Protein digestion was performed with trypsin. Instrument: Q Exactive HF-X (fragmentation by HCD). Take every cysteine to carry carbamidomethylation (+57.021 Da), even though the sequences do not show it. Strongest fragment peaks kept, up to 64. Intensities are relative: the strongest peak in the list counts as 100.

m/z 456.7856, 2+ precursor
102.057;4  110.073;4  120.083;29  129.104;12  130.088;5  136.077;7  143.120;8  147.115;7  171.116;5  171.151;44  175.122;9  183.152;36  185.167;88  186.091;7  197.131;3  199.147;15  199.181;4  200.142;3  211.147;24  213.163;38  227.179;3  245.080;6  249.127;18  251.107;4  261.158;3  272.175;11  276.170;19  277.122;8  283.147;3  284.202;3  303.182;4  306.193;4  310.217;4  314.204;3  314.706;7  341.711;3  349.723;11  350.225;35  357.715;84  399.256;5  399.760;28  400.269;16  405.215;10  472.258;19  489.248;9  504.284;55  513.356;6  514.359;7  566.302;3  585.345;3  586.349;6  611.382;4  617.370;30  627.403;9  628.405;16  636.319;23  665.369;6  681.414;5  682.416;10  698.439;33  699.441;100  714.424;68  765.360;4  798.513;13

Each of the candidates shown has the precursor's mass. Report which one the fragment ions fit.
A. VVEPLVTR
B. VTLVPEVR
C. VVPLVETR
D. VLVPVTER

Choose C, VVPLVETR.

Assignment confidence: confident
Peaks accounted for: 357.715 -> y6++, 714.424 -> y6, 504.284 -> y4, 171.151 -> a2, 617.370 -> y5, 276.170 -> y2, 199.147 -> b2, 405.215 -> y3, 175.122 -> y1, 310.217 -> internal VPL, 102.057 -> immonium E